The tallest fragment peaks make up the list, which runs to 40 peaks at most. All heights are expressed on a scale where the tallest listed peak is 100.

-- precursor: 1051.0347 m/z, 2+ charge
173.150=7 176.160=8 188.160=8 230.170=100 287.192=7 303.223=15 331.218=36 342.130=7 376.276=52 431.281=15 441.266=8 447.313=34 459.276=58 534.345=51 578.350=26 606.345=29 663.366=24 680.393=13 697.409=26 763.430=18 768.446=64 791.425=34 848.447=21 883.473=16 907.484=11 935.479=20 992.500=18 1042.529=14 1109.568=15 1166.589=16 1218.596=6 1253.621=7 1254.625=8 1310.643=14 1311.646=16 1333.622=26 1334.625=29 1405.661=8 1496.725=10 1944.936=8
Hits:
1. [TMT6plex]-TQFGQGSGPEDAYSAK[TMT6plex]	99%
PTMs: a TMT 6/10/11-plex tag on the N-terminus and a TMT 6/10/11-plex tag on K16
Molecular formula: C86[13C]8H143N21[15N]2O31
Theoretical neutral mass: 2100.0529 Da
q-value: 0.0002
Protein match: Limpet, isoform K (Lmpt, Q7KUQ6)
Species: Drosophila melanogaster
Fragment assignments: 376.276 [y1]; 447.313 [y2]; 534.345 [y3]; 697.409 [y4]; 768.446 [y5]; 883.473 [y6]; 1109.568 [y8]; 1166.589 [y9]; 1253.621 [y10]; 1310.643 [y11]; 331.218 [b1]; 459.276 [b2]; 606.345 [b3]; 663.366 [b4]; 791.425 [b5]; 848.447 [b6]; 935.479 [b7]; 992.500 [b8]; 1218.596 [b10]; 1333.622 [b11]; 441.266 [b2-H2O]; 303.223 [a1]; 431.281 [a2]; 578.350 [a3]; 763.430 [a5]; 907.484 [a7]; 1042.529 [prec-NH3^2]; 342.130 [internal PED]; 230.170 [intact tag]; 1254.625 [y10 M+1]; 1311.646 [y11 M+1]; 1334.625 [b11 M+1]

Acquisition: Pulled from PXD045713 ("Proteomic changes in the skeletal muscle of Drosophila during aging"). The sample was obtained from Drosophila melanogaster. Conditions of this sample: run type: fraction series; strain: w1118; material: thorax (skeletal muscle), male; mixed conditions: age 1 week and 8 weeks; fraction: 13. The digestion used trypsin. Note that the data were acquired on Orbitrap Fusion with HCD fragmentation.